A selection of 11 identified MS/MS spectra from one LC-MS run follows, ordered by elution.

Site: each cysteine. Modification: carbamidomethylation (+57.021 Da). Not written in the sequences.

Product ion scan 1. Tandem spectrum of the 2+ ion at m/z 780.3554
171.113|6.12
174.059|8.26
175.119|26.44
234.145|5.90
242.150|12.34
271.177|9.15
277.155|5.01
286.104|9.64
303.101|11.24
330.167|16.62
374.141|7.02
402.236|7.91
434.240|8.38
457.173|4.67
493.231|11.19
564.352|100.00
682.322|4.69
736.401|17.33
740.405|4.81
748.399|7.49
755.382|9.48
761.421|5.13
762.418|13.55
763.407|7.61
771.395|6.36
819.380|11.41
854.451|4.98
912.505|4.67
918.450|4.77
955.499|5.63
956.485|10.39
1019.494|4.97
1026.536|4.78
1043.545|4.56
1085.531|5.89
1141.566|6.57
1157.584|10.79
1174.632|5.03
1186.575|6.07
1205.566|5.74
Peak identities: y(7) at 740.405; y(9) +SE at 956.485; y(10) +E at 1085.531; y(11) +T at 1186.575; b(1) +(+42.01)-M at 174.059; b(2) +E at 303.101; b(3) +A at 374.141; b(4)-H2O at 457.173
Peptide call: (+42.01)-MEATESETGANHLK - highly likely, 90%

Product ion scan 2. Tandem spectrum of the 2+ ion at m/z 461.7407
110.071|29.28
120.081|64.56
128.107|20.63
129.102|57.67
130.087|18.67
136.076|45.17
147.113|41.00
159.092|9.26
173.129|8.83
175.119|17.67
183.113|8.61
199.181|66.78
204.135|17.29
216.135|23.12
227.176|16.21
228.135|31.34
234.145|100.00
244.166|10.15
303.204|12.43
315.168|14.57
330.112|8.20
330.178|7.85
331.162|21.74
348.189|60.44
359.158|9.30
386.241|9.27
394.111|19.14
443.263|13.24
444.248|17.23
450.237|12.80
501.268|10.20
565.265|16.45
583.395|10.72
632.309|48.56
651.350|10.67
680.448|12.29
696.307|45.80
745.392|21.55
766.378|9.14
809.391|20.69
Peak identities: y(1) +K at 147.113; y(2) +G at 204.135; y(3) +V at 303.204; y(4) +M(+15.99) at 450.237; y(5) +D at 565.265; y(6) +M at 696.307; y(7) +L at 809.391; b(2) +IL at 227.176; y(1)-H2O at 129.102; y(1)-NH3 at 130.087; y(4)-CH4SO at 386.241; y(5)-CH4SO at 501.268; y(6)-CH4SO at 632.309; y(7)-CH4SO at 745.392; a(2) at 199.181; int MDM(+15.99) at 394.111
Peptide call: ILMDM(+15.99)VGK - almost certain, 99%

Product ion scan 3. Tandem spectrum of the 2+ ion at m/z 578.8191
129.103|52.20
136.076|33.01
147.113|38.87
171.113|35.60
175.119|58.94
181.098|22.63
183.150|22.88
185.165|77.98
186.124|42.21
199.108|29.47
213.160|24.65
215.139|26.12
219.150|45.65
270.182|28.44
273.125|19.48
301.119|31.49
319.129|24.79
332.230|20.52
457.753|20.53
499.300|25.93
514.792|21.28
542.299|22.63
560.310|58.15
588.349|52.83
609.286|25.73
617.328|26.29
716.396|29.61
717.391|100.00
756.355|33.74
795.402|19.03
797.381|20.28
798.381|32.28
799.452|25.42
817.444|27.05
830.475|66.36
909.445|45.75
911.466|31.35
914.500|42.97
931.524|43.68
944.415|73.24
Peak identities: y(1) +R at 175.119; y(5) at 588.349; y(6) +E at 717.391; y(7) +L at 830.475; y(8) +T at 931.524; y(9)++ +P at 514.792; y(8)-NH3 at 914.500; y(8)-NH3++ at 457.753
Peptide call: AGPTLETALQR - almost certain, 99%

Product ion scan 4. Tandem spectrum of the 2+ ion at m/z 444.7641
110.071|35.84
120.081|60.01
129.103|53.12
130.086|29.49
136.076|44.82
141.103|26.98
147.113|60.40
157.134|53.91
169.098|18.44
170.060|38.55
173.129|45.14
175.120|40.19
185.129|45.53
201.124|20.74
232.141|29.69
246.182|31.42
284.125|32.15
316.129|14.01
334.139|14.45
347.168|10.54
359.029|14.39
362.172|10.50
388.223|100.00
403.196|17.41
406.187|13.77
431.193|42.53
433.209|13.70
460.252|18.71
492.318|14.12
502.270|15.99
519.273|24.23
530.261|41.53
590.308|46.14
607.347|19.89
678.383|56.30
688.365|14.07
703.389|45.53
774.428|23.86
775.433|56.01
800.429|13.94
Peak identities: y(1) +K at 147.113; y(2) +V at 246.182; y(4) +FV at 492.318; y(5) +D at 607.347; y(6) +A at 678.383; y(7) +P at 775.433; y(7)++ at 388.223; y(1)-H2O at 129.103; y(1)-NH3 at 130.086; int PAD at 284.125; int ADF at 334.139; int DFV at 362.172; int PADF at 431.193; int ADFV at 433.209; int PADFV at 530.261; immonium F at 120.081
Peptide call: IPADFVVK - almost certain, 99%

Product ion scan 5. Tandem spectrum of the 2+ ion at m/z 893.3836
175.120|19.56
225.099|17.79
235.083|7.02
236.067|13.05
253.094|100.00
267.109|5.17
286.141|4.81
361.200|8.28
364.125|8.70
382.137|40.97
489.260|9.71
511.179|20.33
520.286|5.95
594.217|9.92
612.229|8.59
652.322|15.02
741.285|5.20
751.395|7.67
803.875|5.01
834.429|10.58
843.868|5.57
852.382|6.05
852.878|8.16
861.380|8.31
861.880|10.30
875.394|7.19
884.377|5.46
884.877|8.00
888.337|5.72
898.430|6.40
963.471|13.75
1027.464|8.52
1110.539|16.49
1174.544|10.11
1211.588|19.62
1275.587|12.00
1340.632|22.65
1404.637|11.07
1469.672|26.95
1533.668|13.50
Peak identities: y(1) +R at 175.120; y(2) +W at 361.200; y(3) +Q at 489.260; y(4) +Y at 652.322; y(5) +V at 751.395; y(6) +M(+15.99) at 898.430; y(7) +E at 1027.464; y(8) +F at 1174.544; y(9) +T at 1275.587; y(10) +E at 1404.637; y(11) +E at 1533.668; b(2) +DH at 253.094; b(3) +E at 382.137; b(4) +E at 511.179; b(5) +T at 612.229; b(7) +FE at 888.337; y(6)-CH4SO at 834.429; y(7)-CH4SO at 963.471; y(8)-CH4SO at 1110.539; y(9)-CH4SO at 1211.588; y(10)-CH4SO at 1340.632; y(11)-CH4SO at 1469.672; b(2)-H2O at 235.083; b(3)-H2O at 364.125; b(5)-H2O at 594.217; b(6)-H2O at 741.285; a(2) at 225.099; precursor-CH4SO++ at 861.380; precursor-H2O++ at 884.377; precursor-NH3++ at 884.877; int HE at 267.109; precursor-CH4SO++ iso1 at 861.880
Peptide call: DHEETFEM(+15.99)VYQWR - almost certain, 99%

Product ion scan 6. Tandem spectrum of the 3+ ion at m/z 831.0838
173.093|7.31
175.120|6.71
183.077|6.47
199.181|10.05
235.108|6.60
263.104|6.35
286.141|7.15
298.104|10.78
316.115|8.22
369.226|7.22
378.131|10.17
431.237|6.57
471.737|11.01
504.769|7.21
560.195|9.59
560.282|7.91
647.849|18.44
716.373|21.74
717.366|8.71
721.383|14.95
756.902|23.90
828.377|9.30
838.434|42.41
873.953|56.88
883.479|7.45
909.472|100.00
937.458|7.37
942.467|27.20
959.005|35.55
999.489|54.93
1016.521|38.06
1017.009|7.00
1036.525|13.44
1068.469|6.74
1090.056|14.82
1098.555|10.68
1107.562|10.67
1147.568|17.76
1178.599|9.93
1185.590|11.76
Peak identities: y(1) +R at 175.120; y(4) +ANA at 431.237; y(5) +E at 560.282; y(7) +GV at 716.373; y(9) +PE at 942.467; y(9)++ at 471.737; y(10) +G at 999.489; y(11) +V at 1098.555; y(12) +S at 1185.590; b(9) at 937.458; b(10) +V at 1036.525; b(11) +A at 1107.562; b(12) +A at 1178.599; int EGV at 286.141
Peptide call: LNVHFGPDGVAAQSVGPEGVEANAR - almost certain, 99%

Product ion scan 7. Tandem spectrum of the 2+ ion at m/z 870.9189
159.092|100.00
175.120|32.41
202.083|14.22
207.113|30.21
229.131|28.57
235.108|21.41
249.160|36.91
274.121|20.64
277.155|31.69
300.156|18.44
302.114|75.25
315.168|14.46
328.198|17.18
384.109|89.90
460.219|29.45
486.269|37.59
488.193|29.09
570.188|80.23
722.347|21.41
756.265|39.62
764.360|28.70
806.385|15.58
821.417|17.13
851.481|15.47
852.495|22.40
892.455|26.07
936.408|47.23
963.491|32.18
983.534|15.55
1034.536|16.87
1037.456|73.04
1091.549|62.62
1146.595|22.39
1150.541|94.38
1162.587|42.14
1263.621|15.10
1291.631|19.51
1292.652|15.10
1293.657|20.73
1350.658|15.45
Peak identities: y(1) +R at 175.120; y(6) at 722.347; y(7) +V at 821.417; y(8) +A at 892.455; y(9) +A at 963.491; y(10) +A at 1034.536; y(11) +G at 1091.549; y(12) +A at 1162.587; y(13) +E at 1291.631; b(2) +SF at 235.108; y(2)-NH3 at 229.131; a(2) at 207.113
Peptide call: SFAGSEAGAAAVFEEAAR - highly likely, 90%

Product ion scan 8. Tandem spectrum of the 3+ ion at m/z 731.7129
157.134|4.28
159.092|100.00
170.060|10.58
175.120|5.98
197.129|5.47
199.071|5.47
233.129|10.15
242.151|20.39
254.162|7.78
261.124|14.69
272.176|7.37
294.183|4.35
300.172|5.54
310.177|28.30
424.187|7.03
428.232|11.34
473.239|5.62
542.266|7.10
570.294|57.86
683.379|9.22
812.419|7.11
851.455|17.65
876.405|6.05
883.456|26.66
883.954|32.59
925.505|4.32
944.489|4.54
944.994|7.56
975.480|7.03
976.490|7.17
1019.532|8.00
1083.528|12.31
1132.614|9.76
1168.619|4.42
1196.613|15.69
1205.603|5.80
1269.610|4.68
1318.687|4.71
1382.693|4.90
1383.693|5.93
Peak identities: y(2) +YK at 310.177; y(3) +Y at 473.239; y(4) +P at 570.294; y(5) +I at 683.379; y(6) +E at 812.419; y(7) +I at 925.505; y(14)++ at 883.456; y(15)++ +W at 976.490; b(3) +GAI at 242.151; b(4) +W at 428.232; y(10)-H2O at 1269.610; y(14)-CH4SO++ at 851.455; y(15)-CH4SO++ at 944.489; int PY-CO at 233.129; int PR at 254.162; int PY at 261.124; int IW-CO at 272.176; int IW at 300.172; int PYY at 424.187; immonium W at 159.092; y(14)++ iso1 at 883.954; y(15)-CH4SO++ iso1 at 944.994
Peptide call: GAIWPRPQM(+15.99)QSIEIPYYK - highly likely, 90%

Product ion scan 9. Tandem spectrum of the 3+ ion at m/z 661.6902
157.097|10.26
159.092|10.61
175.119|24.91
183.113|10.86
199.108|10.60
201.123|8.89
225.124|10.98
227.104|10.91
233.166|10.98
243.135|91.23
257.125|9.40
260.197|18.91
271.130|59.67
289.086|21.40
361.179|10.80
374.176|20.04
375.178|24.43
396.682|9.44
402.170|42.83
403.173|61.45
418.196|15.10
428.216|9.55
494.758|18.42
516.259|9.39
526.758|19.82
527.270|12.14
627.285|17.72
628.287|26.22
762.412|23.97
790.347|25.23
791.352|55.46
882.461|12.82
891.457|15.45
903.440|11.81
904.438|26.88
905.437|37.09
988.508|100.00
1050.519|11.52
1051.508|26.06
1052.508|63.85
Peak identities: y(1) +R at 175.119; y(7) at 762.412; y(8) +E at 891.457; y(9) +P at 988.508; y(9)++ at 494.758; b(2) +GV at 157.097; b(5) +DGV at 428.216; b(10) at 882.461; int AAN at 257.125
Peptide call: GVDGVVVAANIPESSNLSVR - highly likely, 90%

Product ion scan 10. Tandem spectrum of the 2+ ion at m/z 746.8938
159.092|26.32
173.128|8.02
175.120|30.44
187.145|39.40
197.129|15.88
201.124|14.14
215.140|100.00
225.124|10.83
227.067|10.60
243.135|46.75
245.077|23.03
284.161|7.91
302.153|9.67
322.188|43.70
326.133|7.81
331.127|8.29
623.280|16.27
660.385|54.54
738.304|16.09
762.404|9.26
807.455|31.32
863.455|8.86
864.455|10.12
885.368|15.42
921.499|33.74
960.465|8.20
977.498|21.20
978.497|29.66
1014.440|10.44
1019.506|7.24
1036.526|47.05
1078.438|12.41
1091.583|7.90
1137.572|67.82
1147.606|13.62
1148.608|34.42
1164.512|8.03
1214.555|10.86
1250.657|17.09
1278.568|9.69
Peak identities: y(1) +R at 175.120; y(2) +F at 322.188; y(5) +PIQ at 660.385; y(6) +F at 807.455; y(7) +N at 921.499; y(8) +D at 1036.526; y(9) +T at 1137.572; y(10) +I at 1250.657; b(2) +EI at 243.135; y(8)-NH3 at 1019.506; b(2)-H2O at 225.124; a(2) at 215.140; int TDN at 331.127
Peptide call: EIITDNFPIQFR - almost certain, 99%

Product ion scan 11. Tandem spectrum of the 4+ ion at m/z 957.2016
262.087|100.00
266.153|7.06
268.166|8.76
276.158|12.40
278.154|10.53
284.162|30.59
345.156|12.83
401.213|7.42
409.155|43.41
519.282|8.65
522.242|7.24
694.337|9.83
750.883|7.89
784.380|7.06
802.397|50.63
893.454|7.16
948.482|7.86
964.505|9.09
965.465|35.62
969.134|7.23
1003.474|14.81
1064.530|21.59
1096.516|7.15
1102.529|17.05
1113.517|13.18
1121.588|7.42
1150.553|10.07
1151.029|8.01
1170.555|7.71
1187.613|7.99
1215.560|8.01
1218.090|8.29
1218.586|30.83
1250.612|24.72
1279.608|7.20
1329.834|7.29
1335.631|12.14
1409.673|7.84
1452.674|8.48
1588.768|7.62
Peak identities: y(2) +EK at 276.158; y(4) +KD at 519.282; y(7) +PGE at 802.397; y(8) +Y at 965.465; y(9) +V at 1064.530; y(10) +W at 1250.612; y(11)++ +H at 694.337; y(12)++ +L at 750.883; y(15)++ +GLD at 893.454; y(19)++ at 1150.553; y(22)++ +LQE at 1335.631; y(24)++ +SF at 1452.674; b(2) +NM(+15.99) at 262.087; b(3) +F at 409.155; b(4) +I at 522.242; y(7)-H2O at 784.380; b(3)-CH4SO at 345.156; b(22)-H2O++ at 1279.608
Peptide call: NM(+15.99)FIESALSFLQEHDFDGLDLHWVYPGEKDEK - highly likely, 90%

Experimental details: The sample under study is from Bombyx mori. Sample conditions: material: whole animal; time: pupa, day 3 post-pupation; stage: pupa. Protein cleavage by trypsin. Which instrument and fragmentation? Orbitrap Exploris 480 and HCD.